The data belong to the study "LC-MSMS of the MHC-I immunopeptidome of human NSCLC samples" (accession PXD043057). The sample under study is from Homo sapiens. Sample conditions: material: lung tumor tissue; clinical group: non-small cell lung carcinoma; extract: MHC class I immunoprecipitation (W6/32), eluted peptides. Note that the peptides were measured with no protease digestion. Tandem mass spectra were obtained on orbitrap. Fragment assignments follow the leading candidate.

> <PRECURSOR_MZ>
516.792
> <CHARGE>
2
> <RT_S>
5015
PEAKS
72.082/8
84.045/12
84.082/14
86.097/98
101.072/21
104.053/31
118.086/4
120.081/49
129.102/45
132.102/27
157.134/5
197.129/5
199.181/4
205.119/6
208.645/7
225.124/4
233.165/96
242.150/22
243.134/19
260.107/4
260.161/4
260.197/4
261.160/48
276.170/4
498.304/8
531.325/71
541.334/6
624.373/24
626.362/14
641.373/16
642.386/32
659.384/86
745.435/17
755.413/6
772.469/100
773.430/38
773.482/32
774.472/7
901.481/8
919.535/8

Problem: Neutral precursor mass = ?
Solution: 1031.569 Da, found by subtracting 1.00728 from the m/z and multiplying the difference by 2.

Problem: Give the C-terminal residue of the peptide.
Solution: It is leucine or isoleucine (L/I).

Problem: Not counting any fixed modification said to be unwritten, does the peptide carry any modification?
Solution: No, none.

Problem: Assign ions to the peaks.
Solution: 86.097 [imm. L/I], 773.430 [b7], 642.386 [b6], 104.053 [imm. M], 132.102 [y1], 624.373 [b6-H2O], 242.150 [y2-H2O], 101.072 [imm. Q], 243.134 [y2-NH3], 84.082 [imm. K-NH3], 84.045 [imm. E-H2O], 901.481 [b8], 755.413 [b7-H2O], 541.334 [b5], 260.161 [y2]

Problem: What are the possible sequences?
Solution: KLGELTMQL
Conf.: 99%

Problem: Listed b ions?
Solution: b5, b6, b7 and b8.

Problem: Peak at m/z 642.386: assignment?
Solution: m/z 642.386 is assigned as b6, that is, the first 6 residues (KLGELT), charge 1+.

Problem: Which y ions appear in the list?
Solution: y1 and y2.

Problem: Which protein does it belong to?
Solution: BPTF-associated chromatin complex component 1 (BACC1, Q8IXM2), residues 21 to 29.